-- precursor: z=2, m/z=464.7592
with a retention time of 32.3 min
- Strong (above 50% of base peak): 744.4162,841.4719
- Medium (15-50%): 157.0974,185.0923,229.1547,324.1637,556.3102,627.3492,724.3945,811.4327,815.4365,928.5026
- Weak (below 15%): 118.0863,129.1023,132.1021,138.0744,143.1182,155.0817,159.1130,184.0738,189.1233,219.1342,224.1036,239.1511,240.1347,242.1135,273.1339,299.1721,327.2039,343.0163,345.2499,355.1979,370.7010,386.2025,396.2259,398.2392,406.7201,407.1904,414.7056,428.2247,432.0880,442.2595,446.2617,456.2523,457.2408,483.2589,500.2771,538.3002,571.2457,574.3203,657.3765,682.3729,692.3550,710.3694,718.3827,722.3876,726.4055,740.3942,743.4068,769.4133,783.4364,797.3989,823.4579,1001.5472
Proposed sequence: SPGLQKEAV
Posterior probability: 99%
PTMs: none
Mass error: +1.4 ppm
Share of listed intensity explained: 45%
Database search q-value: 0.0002
Protein: MAP7 domain-containing protein 1 (MAP7D1, Q3KQU3)
Position in protein: 753-761
Interpreted peaks:
y1	118.0863
y2	189.1233
y4	446.2617
y5	574.3203
y8	841.4719
b2	185.0923
b3	242.1135
b4	355.1979
b5	483.2589
b7	740.3942
b7^2	370.7010
b8	811.4327
y5-18	556.3102
b3-18	224.1036
b7-18	722.3876
a2	157.0974
a4	327.2039
a8	783.4364
PG internal	155.0817
GLQ internal	299.1721
QKE internal	386.2025
PGLQ internal	396.2259
QKEA internal	457.2408

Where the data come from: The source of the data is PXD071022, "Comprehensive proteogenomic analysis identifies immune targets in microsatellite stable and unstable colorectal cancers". Sample organism: Homo sapiens. The sample: material: primary tumor tissue (colon); clinical group: colorectal adenocarcinoma; extract: HLA class I peptides (W6/32 immunoprecipitation). No protease was added before measurement. Instrument for these spectra: Orbitrap Ascend.